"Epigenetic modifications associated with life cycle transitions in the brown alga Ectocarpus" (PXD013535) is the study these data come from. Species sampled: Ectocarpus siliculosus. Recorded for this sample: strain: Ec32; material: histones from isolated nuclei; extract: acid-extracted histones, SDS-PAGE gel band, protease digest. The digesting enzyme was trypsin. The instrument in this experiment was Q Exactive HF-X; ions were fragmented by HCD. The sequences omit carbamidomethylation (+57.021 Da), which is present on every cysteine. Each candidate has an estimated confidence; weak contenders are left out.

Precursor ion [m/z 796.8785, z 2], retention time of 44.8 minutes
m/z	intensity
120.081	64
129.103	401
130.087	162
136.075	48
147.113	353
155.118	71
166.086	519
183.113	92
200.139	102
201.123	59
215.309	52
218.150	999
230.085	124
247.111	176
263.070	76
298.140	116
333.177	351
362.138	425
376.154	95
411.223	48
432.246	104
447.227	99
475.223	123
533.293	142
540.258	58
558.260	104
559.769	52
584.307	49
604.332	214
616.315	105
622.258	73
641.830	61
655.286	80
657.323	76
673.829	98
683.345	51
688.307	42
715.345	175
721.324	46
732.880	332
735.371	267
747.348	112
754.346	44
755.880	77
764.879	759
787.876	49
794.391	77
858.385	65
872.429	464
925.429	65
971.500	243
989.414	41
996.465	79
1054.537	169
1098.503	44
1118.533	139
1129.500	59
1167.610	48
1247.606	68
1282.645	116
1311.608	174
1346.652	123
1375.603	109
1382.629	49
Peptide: VM(ox)DLM(ox)VHMATVDAK
Match confidence: 99%
Alternative assignments: none
Modified residues: oxidation on M2 and oxidation on M5 | Chemical formula: C66H113N17O22S3 | Theoretical neutral mass: 1591.7408 Da | Share of listed intensity explained: 81% | Bonds covered: 13 of 13 | Neutral mass: 1591.742 Da | Order not fixed by the main ion series: none
Annotation: 129.103 = y(1)-H2O | 130.087 = y(1)-NH3 | 147.113 = y(1) | 183.113 = b(2)-CH4SO | 200.139 = y(2)-H2O | 201.123 = y(2)-NH3 | 218.150 = y(2) | 247.111 = b(2) | 263.070 = int M(ox)D | 298.140 = b(3)-CH4SO | 333.177 = y(3) | 362.138 = b(3) | 376.154 = int M(ox)DL | 411.223 = b(4)-CH4SO | 432.246 = y(4) | 447.227 = a(4) | 475.223 = b(4) | 533.293 = y(5) | 558.260 = b(5)-CH4SO | 559.769 = y(10)²⁺ | 604.332 = y(6) | 616.315 = y(11)²⁺ | 622.258 = b(5) | 641.830 = y(12)-CH4SO²⁺ | 657.323 = b(6)-CH4SO | 673.829 = y(12)²⁺ | 688.307 = b(12)²⁺ | 715.345 = y(13)-CH4SO²⁺ | 721.324 = b(6) | 735.371 = y(7) | 747.348 = y(13)²⁺ | 764.879 = parent-CH4SO²⁺ | 787.876 = parent-H2O²⁺ | 794.391 = b(7)-CH4SO | 858.385 = b(7) | 872.429 = y(8) | 925.429 = b(8)-CH4SO | 971.500 = y(9) | 996.465 = b(9)-CH4SO | 1054.537 = y(10)-CH4SO | 1118.533 = y(10) | 1282.645 = y(12)-CH4SO | 1311.608 = b(12)-CH4SO | 1346.652 = y(12) | 1375.603 = b(12)